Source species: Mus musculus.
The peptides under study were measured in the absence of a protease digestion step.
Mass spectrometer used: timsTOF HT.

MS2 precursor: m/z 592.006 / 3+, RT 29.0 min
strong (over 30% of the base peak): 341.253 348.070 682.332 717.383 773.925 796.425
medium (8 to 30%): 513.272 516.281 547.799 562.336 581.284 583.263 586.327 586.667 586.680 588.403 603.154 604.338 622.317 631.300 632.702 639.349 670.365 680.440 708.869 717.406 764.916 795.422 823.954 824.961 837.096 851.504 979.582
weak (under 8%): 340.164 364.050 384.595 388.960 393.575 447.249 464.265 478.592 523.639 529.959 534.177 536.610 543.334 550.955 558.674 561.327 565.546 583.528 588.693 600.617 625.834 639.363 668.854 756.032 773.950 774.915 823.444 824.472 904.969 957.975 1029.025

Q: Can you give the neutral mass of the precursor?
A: 1772.996 Da, where the mass equals 3 times (m/z − 1.00728).

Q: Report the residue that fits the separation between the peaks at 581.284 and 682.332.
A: They sit 101.048 apart, and that matches threonine (T) (residue mass 101.048).

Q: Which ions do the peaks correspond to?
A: y5 581.284, y6 +T 682.332, y7 +L 795.422, y10^2 +NGK 547.799, y11^2 +L 604.338, y12^2 +E 668.854, y13^2 +P 717.383, y13^3 478.592, y14^2 +I 773.925, y15^2 +V 823.444, b3 +KVI 341.253, b6 +PEL 680.440, b8 +NG 851.504, b9 +K 979.582, y13-NH3^2 708.869, y14-H2O^2 764.916, precursor-NH3^3 586.327, internal PELNGK 639.349, precursor-NH3^3 isotope 586.667

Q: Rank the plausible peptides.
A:
- KVIPELNGKLTGMAFR, probability 99%